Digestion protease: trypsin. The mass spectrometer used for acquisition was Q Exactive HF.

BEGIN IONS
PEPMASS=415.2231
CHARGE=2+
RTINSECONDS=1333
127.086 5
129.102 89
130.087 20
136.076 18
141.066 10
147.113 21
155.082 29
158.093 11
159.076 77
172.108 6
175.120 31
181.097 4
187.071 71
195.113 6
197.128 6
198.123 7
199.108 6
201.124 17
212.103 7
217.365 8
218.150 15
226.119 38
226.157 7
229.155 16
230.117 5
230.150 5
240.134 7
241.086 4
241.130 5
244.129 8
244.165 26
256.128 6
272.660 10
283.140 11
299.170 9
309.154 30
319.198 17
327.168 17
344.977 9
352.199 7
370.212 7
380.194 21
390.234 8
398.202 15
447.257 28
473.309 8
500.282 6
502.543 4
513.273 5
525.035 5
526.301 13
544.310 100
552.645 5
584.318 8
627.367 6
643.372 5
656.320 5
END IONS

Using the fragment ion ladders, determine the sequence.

The precursor at m/z 415.2231 with charge 2+ has a neutral mass of 828.432 Da.

y ladder (C-terminus first), start = water + proton (19.018):
y1 147.113: +128.095 = K
y2 218.150: +71.037 = A
y3 319.198: +101.048 = T
y4 390.234: +71.036 = A
y5 447.257: +57.023 = G
y6 544.310: +97.053 = P
y7 643.372: +99.062 = V
How far from the last y ion to MH+? 186.07 = a gap consistent with W, or A + D, or E + G

Sequence with mass gaps: <186.07>VPGATAK.

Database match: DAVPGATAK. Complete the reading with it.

Gap 186.07 -> DA (186.064)
Its calculated mass is 828.434 Da, and the precursor gives 828.432.

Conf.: 0.99
Marked peaks: 127.086 internal PG-28, 129.102 y1-18, 130.087 y1-17, 147.113 y1, 155.082 internal PG, 159.076 a2, 187.071 b2, 197.128 internal VP, 201.124 y2-17, 218.150 y2, 226.119 internal PGA, 244.129 internal ATA, 272.660 y6^2, 319.198 y3, 327.168 internal PGAT, 390.234 y4, 398.202 internal PGATA, 447.257 y5, 526.301 y6-18, 544.310 y6, 643.372 y7